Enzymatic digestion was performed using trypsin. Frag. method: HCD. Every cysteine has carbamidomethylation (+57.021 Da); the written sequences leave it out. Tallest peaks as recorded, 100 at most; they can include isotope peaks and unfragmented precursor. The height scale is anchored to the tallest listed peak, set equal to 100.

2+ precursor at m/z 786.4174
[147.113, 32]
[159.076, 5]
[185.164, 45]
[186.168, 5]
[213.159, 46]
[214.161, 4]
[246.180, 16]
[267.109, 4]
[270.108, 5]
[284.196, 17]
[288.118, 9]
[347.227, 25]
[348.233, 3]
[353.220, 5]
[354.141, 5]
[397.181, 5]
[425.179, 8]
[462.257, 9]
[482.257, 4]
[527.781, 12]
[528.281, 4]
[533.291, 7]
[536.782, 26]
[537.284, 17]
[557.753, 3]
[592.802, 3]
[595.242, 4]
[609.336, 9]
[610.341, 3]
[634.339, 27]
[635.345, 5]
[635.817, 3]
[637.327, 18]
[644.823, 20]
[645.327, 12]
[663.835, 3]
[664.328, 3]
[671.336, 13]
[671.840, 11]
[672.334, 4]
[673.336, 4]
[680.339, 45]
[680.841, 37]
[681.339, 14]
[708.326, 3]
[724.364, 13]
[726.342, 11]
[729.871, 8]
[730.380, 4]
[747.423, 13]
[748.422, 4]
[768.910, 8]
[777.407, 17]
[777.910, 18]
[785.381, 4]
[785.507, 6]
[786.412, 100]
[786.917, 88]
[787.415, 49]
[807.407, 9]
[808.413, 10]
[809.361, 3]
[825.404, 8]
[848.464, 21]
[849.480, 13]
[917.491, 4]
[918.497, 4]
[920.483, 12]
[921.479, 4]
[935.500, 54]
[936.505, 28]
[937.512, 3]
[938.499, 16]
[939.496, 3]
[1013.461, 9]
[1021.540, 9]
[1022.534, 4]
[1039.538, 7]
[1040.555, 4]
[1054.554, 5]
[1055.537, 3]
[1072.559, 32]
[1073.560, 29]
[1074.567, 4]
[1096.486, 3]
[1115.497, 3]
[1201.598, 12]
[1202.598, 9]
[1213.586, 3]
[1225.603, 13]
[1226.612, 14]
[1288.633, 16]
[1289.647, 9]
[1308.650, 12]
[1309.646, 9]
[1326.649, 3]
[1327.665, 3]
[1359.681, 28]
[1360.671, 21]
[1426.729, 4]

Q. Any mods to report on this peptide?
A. None.

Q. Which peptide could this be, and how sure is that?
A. LVASEHSTITADTVK
Estimated probability: 0.99
Competing matches: none

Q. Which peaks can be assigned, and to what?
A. 147.11 y1, 246.18 y2, 347.23 y3, 462.26 y4, 533.29 y5, 634.34 y6, 747.42 y7, 848.46 y8, 935.50 y9, 1072.56 y10, 536.78 y10(2+), 1201.60 y11, 1288.63 y12, 644.82 y12(2+), 1359.68 y13, 680.34 y13(2+), 729.87 y14(2+), 213.16 b2, 284.20 b3, 637.33 b6, 724.36 b7, 825.40 b8, 938.50 b9, 1039.54 b10, 1225.60 b12, 1326.65 b13, 663.84 b13(2+), 917.49 y9-H2O, 1054.55 y10-H2O, 1055.54 y10-NH3, 527.78 y10-H2O(2+), 635.82 y12-H2O(2+), 671.34 y13-H2O(2+), 353.22 b4-H2O, 482.26 b5-H2O, 920.48 b9-H2O, 1308.65 b13-H2O, 185.16 a2, 609.34 a6, 777.41 prec-H2O(2+), 786.41 prec(2+), 159.08 internal-AS, 267.11 internal-EH, 270.11 internal-ASE-H2O, 288.12 internal-ASE, 354.14 internal-SEH, 425.18 internal-ASEH, 186.17 a2 13C, 214.16 b2 13C, 348.23 y3 13C, 528.28 y10-H2O(2+) 13C, 537.28 y10(2+) 13C, 610.34 a6 13C, 635.35 y6 13C, 645.33 y12(2+) 13C, 671.84 y13-H2O(2+) 13C, 680.84 y13(2+) 13C, 681.34 y13(2+) 13C2, 748.42 y7 13C, 777.91 prec-H2O(2+) 13C, 786.92 prec(2+) 13C, 787.42 prec(2+) 13C2, 918.50 y9-H2O 13C, 921.48 b9-H2O 13C, 936.51 y9 13C, 937.51 y9 13C2, 939.50 b9 13C, 1073.56 y10 13C, 1074.57 y10 13C2, 1202.60 y11 13C, 1226.61 b12 13C, 1289.65 y12 13C, 1309.65 b13-H2O 13C